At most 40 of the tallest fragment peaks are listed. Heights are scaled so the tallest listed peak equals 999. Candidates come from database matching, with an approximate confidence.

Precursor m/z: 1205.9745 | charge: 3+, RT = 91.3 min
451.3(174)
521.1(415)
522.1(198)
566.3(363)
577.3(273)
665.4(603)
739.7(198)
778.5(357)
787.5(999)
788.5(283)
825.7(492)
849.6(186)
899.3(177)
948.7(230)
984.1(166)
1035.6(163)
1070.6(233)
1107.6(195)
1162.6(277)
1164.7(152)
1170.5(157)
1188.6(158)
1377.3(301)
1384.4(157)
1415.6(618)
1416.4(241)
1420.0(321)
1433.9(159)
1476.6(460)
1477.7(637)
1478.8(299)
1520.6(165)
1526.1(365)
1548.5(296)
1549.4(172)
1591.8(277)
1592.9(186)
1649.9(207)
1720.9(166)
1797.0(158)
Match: [TMTpro]-NSAPLPGEQPLQLFVENPSEEDAAIVDK[TMTpro], probability 99%
Molecular formula: C148[13C]14H257N35[15N]4O53; Mass error: +1.4 ppm; Explained intensity: 80%; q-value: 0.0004; Source protein: Chromodomain-helicase-DNA-binding protein 9 (CHD9, Q3L8U1); Protein's organism: Homo sapiens; Observed mass: 3614.902 Da; Residues whose order the peaks leave open: N1-A3, P4-L5, P6-E8, Q9-L13, P18-S19, D22-A23
Matched peaks: y1 at 451.3, y2 at 566.3, b3 at 577.3, y3 at 665.4, y11^2 at 739.7, y4 at 778.5, b5 at 787.5, b5 isotope at 788.5, b13^2 at 825.7, y5 at 849.6, b14^2 at 899.3, b15^2 at 948.7, y15^2 at 984.1, y7 at 1035.6, b8 at 1070.6, b19^2 at 1162.6, y8 at 1164.7, b23^2 at 1384.4, y23^2 at 1415.6, b24^2 at 1420.0, b25^2 at 1476.6, y11 at 1477.7, y11 isotope at 1478.8, y25^2 at 1520.6, b26^2 at 1526.1, y12 at 1591.8, y12 isotope at 1592.9, b13 at 1649.9, y13 at 1720.9, b14 at 1797.0

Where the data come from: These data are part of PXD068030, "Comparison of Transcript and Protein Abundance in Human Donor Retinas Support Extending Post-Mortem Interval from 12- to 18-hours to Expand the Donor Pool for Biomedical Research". Species of origin: Homo sapiens. The study tested whether extending the post-mortem interval from 12 to 18 hours changes transcript and protein abundance in human donor retinas. Paired eyes from 7 donors were used: the right eye retina was preserved at 12 hours and the left eye at 18 hours. Proteins were measured by TMTpro 16-plex quantitative proteomics, with all samples in one multiplex split into high-pH fractions. Experimental condition: material: retina (macular punch inferior to fovea); mixed in multiplex: post-mortem interval 12 h and 18 h, 7 donors; fraction: high pH fraction 22% acetonitrile. The digesting enzyme was trypsin. Acquired on Orbitrap Eclipse with CID. Fragment tolerance: 0.5 m/z.